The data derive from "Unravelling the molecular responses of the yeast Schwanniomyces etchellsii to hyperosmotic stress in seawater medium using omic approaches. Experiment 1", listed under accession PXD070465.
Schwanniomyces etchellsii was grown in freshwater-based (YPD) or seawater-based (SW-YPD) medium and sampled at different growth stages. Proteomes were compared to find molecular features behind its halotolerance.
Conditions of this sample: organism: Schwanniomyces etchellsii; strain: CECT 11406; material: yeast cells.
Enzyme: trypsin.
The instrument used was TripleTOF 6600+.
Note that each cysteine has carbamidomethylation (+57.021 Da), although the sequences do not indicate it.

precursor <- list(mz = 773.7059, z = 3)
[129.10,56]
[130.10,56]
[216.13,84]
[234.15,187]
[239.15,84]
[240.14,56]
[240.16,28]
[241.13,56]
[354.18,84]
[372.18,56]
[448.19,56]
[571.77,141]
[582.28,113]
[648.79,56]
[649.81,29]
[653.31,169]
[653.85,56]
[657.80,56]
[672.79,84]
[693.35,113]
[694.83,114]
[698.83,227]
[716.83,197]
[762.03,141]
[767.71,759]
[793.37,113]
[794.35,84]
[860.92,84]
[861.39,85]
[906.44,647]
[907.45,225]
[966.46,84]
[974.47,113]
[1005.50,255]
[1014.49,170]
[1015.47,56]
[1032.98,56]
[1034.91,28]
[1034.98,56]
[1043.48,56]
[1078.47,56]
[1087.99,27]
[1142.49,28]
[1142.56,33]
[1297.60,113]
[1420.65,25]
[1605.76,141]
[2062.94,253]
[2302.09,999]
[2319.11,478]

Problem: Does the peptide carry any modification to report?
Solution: Nope.

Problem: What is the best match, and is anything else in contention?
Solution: QKDQVDGKDYHVLANNMESK - confident

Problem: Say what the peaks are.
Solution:
129.10	y1-H2O
216.13	y2-H2O
234.15	y2
239.15	b2-H2O
240.14	b2-NH3
354.18	b3-H2O
372.18	b3
582.28	b5-NH3
648.79	b11-H2O 2+
653.31	y11 2+
657.80	b11 2+
698.83	b12-NH3 2+
767.71	precursor-H2O 3+
793.37	y7
860.92	y15 2+
906.44	y8
974.47	y17 2+
1005.50	y9
1014.49	b9
1034.98	b18-NH3 2+
1043.48	b18 2+
1078.47	b19-NH3 2+
1142.56	y10
1297.60	b11-NH3
1420.65	y12
1605.76	y14
2062.94	y18
2319.11	precursor

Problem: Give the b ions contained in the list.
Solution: b3, b9, b11 and b18.

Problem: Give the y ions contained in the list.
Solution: y2, y7, y8, y9, y10, y11, y12, y14, y15, y17 and y18.